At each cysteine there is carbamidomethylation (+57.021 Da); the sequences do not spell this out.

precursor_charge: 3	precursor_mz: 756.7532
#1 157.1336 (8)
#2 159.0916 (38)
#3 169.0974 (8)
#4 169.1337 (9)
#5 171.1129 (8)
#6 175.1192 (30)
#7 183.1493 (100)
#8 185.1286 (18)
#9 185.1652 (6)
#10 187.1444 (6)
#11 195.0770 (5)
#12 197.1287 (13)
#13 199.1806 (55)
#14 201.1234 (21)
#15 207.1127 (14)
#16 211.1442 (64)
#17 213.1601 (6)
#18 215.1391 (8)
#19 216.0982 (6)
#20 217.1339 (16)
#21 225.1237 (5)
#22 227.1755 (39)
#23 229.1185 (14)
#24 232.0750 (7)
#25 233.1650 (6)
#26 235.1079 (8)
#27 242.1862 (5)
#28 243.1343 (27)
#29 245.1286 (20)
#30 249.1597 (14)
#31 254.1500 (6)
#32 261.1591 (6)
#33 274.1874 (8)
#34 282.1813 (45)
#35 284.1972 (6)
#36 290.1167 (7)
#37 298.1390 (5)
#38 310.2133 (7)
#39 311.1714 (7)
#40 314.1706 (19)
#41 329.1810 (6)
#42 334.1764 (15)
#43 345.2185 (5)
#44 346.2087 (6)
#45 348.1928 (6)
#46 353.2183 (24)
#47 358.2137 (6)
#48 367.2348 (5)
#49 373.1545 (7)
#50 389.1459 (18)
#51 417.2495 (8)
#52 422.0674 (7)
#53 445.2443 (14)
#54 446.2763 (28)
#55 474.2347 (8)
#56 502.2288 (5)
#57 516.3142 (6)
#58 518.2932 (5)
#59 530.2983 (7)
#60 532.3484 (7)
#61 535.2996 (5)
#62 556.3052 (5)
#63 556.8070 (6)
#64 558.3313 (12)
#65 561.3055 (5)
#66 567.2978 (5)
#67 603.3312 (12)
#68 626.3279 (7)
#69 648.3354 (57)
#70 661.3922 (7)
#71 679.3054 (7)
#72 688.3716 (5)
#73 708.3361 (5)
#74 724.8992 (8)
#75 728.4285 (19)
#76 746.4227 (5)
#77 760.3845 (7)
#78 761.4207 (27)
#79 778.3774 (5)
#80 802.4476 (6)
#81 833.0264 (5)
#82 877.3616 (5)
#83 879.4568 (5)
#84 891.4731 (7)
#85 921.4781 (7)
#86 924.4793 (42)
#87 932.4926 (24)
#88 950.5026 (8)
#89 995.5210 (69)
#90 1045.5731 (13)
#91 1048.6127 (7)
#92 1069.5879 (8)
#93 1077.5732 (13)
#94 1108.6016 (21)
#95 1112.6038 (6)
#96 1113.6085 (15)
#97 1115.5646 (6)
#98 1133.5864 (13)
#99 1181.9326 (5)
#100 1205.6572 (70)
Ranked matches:
  LLYGLTGMTIPIAYLSDWLK [0.99]
Modifications: none
Chemical formula: C109H170N22O28S
Calculated mass: 2267.2276 Da
Error: +4.5 ppm
Explained intensity: 44%
Cleavages seen: 11 of 19
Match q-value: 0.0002
Source protein: Outer-membrane lipoprotein LolB (lolB, B6EHH3)
Location: 116-135
Taxon: Aliivibrio salmonicida
Order not fixed by the main ion series: Y3-T6, G7-T9, W18-K20
Fragment matches:
mz,ion
1205.66,y10
995.52,y8
648.34,y5
199.18,a2
282.18,internal-PIA
924.48,y7
227.18,b2
159.09,imm(W)
446.28,y3
761.42,y6
932.49,b9-H2O
1108.60,y9
389.15,internal-SDW
334.18,internal-LYG
445.24,internal-PIAY
1045.57,b10-H2O
603.33,y10^2
558.33,internal-PIAYL
950.50,b9
290.12,internal-TGM
661.39,b6
329.18,internal-GLTG
348.19,internal-IAY
242.19,y2-H2O
561.31,y4
502.23,internal-LSDW

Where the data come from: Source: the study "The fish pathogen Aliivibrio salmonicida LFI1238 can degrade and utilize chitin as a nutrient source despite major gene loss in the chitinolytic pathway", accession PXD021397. Derived from Aliivibrio salmonicida LFI1238. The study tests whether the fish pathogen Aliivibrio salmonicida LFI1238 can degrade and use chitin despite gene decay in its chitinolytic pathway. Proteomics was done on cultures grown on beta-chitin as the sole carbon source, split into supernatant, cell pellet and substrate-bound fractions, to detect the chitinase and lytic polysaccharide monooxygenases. Experimental condition: strain: LFI1238; medium: minimal medium with 1% beta-chitin as sole carbon source; time: mid-exponential phase. Protein cleavage by trypsin. The fragmentation method was HCD, and the measurements were made on Q Exactive.